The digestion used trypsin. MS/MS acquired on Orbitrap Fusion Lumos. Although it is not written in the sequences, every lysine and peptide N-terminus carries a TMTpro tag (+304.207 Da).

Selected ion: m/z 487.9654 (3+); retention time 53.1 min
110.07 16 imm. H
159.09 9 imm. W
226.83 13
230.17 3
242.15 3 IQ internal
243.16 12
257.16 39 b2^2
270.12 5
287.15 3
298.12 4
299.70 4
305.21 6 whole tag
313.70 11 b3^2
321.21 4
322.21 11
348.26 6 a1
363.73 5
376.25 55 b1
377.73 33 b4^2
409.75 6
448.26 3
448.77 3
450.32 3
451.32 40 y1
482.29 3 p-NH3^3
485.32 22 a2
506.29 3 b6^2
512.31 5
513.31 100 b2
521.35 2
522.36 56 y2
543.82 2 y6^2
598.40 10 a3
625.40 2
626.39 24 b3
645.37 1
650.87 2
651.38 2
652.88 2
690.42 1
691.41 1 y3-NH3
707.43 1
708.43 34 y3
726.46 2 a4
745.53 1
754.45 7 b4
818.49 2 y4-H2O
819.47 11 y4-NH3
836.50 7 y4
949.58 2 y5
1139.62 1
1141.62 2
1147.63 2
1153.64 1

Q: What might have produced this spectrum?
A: AHIQWAK - firm, 99%

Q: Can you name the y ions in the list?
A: y1, y2, y3, y4, y5 and y6.